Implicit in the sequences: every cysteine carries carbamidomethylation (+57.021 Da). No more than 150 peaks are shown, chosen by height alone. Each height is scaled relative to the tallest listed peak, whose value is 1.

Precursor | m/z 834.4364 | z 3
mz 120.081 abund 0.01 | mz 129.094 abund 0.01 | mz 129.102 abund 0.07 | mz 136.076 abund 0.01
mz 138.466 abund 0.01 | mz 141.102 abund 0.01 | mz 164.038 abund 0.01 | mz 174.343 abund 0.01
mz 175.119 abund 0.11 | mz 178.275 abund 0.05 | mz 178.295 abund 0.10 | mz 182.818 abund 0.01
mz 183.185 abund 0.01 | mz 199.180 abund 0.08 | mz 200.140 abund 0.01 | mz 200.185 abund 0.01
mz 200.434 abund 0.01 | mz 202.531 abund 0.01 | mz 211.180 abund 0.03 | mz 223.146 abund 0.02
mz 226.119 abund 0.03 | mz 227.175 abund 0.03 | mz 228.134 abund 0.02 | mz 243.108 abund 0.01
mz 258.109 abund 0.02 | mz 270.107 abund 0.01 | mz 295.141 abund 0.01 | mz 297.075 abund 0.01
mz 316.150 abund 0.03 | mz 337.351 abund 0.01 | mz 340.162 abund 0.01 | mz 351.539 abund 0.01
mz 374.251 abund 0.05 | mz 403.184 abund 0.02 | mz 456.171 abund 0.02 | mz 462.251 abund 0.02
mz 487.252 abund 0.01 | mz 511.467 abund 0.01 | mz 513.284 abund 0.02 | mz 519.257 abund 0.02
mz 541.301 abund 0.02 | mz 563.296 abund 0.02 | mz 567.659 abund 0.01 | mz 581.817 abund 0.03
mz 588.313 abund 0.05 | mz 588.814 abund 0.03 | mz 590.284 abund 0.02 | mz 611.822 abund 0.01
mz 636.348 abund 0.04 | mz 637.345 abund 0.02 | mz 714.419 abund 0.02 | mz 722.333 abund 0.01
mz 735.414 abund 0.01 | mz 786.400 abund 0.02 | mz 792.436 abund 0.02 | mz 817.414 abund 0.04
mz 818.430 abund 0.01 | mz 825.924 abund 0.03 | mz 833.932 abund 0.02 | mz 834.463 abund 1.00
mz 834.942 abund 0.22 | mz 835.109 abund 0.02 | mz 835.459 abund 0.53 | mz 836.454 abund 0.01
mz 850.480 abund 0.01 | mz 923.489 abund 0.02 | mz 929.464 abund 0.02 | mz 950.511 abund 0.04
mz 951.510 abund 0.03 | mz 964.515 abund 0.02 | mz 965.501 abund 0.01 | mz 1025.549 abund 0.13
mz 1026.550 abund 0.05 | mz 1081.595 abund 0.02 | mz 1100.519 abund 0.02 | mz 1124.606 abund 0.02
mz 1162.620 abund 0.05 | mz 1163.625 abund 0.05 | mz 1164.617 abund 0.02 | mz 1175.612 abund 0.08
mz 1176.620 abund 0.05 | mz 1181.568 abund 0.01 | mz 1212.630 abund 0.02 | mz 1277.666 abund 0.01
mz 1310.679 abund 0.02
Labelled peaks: y1 = 175.119, y3 = 374.251, y5 = 636.348, y6 = 735.414, y8 = 950.511, y10 = 1175.612, y10(2+) = 588.313, b2 = 227.175, b6 = 541.301, b11 = 1081.595, b12 = 1212.630, a2 = 199.180, DAA internal = 258.109, NPQ internal = 340.162, immonium F = 120.081, a2 isotope = 200.185, y10(2+) isotope = 588.814, y5 isotope = 637.345, y8 isotope = 951.510, y10 isotope = 1176.620
Candidate: LIGDAAKNQVAMNPQNTVFDAKR
Chance of being right: 90%
PTMs: none
Elemental formula: C107H177N33O34S
Monoisotopic mass: 2500.2856 Da
Precursor error: +0.7 ppm
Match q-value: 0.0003
Observed mass: 2500.287 Da

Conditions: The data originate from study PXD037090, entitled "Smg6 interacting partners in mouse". Sample from Mus musculus. Experimental condition: material: chromatoid body from testis; genotype: control (Smg6 floxed, Ngn3-Cre negative); extract: DDX4 immunoprecipitation (chromatoid body isolation). Protease used: trypsin. For these measurements the instrument was LTQ Orbitrap Elite and fragmentation was done by HCD.